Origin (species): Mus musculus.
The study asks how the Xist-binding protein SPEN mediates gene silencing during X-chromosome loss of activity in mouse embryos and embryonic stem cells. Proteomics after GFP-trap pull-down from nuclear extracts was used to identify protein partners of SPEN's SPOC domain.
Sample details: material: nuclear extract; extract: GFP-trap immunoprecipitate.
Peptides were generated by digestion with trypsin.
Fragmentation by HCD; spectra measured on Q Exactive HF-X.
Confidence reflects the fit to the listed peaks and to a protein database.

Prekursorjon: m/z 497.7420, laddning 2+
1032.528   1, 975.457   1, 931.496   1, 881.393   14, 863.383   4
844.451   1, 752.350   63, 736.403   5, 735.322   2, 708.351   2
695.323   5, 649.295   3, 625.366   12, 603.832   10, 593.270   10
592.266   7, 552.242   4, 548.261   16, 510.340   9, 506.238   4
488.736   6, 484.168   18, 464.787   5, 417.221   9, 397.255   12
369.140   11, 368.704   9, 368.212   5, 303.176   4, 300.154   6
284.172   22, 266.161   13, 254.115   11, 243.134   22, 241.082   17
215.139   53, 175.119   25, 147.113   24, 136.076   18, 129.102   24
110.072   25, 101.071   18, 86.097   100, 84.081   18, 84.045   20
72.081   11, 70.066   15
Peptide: LEGFMNQR (near certain)
Calculated mass: 993.4702 Da
Matched intensity: 53%
Bond coverage: 7 of 7
Taxon: Mus musculus
Neutral mass: 993.469 Da
Order taken from the database: none
What each peak is: 84.045: imm. E-H2O, 86.097: imm. L/I, 101.071: imm. Q, 175.119: y1, 215.139: a2, 243.134: b2, 300.154: b3, 303.176: y2, 417.221: y3, 488.736: prec-H2O++, 548.261: y4, 695.323: y5, 735.322: y6-NH3, 752.350: y6, 863.383: y7-H2O, 881.393: y7